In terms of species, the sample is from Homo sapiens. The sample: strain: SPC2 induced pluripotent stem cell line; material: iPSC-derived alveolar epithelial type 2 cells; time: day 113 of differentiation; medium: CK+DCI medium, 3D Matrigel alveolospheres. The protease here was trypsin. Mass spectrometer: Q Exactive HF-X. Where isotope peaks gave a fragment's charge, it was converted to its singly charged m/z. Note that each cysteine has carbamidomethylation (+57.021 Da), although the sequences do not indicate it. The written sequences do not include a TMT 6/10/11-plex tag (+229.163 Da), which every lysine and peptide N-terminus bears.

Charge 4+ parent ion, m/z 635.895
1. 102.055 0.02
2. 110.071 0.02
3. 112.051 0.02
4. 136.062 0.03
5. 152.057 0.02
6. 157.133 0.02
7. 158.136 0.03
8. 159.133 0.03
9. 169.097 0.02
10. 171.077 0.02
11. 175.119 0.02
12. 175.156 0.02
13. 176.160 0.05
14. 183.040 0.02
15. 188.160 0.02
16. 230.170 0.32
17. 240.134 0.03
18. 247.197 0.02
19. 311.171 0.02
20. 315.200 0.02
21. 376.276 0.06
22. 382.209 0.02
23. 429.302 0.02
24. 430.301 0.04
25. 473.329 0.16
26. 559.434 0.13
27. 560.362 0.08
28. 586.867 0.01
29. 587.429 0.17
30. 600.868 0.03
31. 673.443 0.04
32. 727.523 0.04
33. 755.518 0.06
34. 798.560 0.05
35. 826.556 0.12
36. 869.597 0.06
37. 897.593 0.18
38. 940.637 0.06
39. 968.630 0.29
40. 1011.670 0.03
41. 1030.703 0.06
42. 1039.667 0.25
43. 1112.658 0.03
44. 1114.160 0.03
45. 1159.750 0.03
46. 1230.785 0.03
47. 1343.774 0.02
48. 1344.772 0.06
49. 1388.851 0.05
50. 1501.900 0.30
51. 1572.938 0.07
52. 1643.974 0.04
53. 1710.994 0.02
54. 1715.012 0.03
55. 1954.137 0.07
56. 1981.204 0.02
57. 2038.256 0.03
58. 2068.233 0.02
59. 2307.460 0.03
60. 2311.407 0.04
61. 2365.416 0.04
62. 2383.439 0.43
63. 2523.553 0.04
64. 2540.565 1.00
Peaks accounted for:
p: 2540.57
intact tag: 230.17
y10: 1501.90
b6: 968.63
b7: 1039.67
b5: 897.59
b1: 587.43
y2: 473.33
a1: 559.43
b4: 826.56
y3: 560.36
y11: 1572.94
y16: 1954.14
y1: 376.28
b3: 755.52
a5: 869.60
a6: 940.64
y5: 1030.70
y9: 1388.85
a4: 798.56
y12: 1643.97
y4: 673.44
a3: 727.52
a7: 1011.67
PAA internal: 240.13
y6: 1159.75
y13: 1715.01
y7: 1230.79
PA internal: 169.10
PAAAA internal: 382.21
b14: 1981.20
PAAA internal: 311.17
b15: 2068.23
immonium E: 102.06
P(+15.99)G internal: 171.08
Peptide: KPAAAAAP(+15.99)GTAEKLSPK
Reliability: strong, 90%
Elemental formula: C103[13C]16H202N24[15N]4O31
Protein: Serpin H1 (SERPINH1, P50454)
Protein positions: 23-39
Organism: Homo sapiens
Observed mass: 2539.551 Da